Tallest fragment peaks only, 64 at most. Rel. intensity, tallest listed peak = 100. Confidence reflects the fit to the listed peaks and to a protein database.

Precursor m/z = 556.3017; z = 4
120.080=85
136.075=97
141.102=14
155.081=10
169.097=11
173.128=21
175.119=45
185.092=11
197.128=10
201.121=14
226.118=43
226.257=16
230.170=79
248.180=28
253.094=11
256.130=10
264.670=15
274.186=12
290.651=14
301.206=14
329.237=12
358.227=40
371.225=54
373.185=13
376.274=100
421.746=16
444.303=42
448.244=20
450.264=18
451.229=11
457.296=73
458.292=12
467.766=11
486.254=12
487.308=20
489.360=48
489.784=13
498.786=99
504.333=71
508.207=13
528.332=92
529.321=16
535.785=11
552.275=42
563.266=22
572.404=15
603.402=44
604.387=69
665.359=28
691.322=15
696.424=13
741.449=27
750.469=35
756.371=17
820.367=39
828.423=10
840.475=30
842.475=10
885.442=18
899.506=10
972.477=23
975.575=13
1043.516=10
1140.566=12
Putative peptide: [+229.1629]-AM[+15.9949]DQEITVNPQFVQK[+229.1629]
Conf.: secure
Runners-up: none
Monoisotopic mass: 2221.1818 Da
Mass error: -1.9 ppm
Cleavages seen: 10 of 14
Protein's organism: Homo sapiens
Observed mass: 2221.178 Da
Residues the ladder does not order: I6-N9, P10-Q11
Fragment ions: 376.274 is y1; 504.333 is y2; 603.402 is y3; 750.469 is y4; 975.575 is y6; 301.206 is b1; 448.244 is b2; 563.266 is b3; 691.322 is b4; 820.367 is b5; 487.308 is y2-NH3; 756.371 is b5-CH4SO; 373.185 is int. PQF; 120.080 is immonium F; 230.170 is tag ion

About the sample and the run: The origin of the sample is Homo sapiens. Conditions of this sample: strain: SaOS-2; material: osteosarcoma cells; tmt mix: MST4 overexpression and empty vector control, three replicates each. The digest was prepared with trypsin. Mass spectrometer: Orbitrap Fusion. Fragmentation method: HCD.